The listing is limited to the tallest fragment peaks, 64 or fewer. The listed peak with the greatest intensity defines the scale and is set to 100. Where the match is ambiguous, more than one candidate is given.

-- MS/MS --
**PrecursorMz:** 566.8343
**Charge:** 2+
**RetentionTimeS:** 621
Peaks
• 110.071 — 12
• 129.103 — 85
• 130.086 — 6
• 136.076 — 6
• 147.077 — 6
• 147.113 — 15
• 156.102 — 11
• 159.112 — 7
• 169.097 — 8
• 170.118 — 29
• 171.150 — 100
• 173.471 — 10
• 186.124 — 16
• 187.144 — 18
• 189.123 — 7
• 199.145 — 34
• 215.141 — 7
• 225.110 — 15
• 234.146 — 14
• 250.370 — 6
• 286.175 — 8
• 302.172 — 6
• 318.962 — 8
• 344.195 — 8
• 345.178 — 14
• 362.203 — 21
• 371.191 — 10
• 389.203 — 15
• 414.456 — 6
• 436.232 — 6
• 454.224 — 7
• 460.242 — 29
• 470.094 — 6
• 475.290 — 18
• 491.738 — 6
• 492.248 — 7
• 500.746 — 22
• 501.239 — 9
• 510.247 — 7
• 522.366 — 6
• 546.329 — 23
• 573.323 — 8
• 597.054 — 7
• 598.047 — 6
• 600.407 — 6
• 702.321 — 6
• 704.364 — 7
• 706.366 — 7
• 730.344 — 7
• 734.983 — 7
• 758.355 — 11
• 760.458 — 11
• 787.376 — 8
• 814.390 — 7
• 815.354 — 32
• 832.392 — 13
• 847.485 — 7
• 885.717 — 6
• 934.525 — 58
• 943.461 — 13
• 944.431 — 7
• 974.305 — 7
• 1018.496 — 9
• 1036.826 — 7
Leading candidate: VVSSK(+86.04)AIQSK
Confidence: fairly high
Mass error: +3.6 ppm; Intensity explained: 52%; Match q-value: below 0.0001; Species: Mus musculus
Fragment ions: 129.103 y1-H2O, 130.086 y1-NH3, 147.113 y1, 171.150 a2, 199.145 b2, 234.146 y2, 286.175 b3, 344.195 y3-H2O, 345.178 y3-NH3, 362.203 y3, 371.191 int. SSK(+86.04)-H2O, 389.203 int. SSK(+86.04), 460.242 int. SSK(+86.04)A, 475.290 y4, 546.329 y5, 760.458 y6, 847.485 y7, 934.525 y8

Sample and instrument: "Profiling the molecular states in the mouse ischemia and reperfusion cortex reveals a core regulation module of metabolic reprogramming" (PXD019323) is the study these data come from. The sample analysed here came from Mus musculus. Digest: trypsin. Acquired on Q Exactive Plus with HCD.